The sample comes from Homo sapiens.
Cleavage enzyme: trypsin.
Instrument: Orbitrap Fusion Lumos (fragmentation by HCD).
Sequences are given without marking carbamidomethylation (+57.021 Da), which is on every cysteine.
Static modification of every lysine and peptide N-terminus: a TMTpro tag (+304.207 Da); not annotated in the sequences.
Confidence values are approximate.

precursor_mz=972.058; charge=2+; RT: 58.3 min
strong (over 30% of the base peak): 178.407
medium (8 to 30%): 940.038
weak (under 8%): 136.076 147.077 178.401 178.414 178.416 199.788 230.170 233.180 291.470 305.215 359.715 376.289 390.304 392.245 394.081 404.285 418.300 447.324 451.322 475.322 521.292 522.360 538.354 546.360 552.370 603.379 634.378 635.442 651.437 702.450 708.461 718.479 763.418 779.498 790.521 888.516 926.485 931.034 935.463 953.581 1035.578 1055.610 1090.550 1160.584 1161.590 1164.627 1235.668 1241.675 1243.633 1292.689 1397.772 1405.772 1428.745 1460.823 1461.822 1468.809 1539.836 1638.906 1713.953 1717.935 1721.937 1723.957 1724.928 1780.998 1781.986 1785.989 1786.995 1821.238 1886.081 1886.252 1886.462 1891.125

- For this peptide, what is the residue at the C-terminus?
  The residue is lysine (K).

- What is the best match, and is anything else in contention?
  * VAAGVGEFEAGISK (99%)

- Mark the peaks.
  451.32: y1; 538.35: y2; 651.44: y3; 708.46: y4; 779.50: y5; 1055.61: y7; 1241.68: y9; 1397.77: y11; 1468.81: y12; 1539.84: y13; 404.29: b1; 475.32: b2; 546.36: b3; 603.38: b4; 702.45: b5; 888.52: b7; 1035.58: b8; 1164.63: b9; 1235.67: b10; 1292.69: b11; 1405.77: b12; 376.29: a1; 447.32: a2; 305.22: whole tag

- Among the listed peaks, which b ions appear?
  b1, b2, b3, b4, b5, b7, b8, b9, b10, b11 and b12.

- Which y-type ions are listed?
  y1, y2, y3, y4, y5, y7, y9, y11, y12 and y13.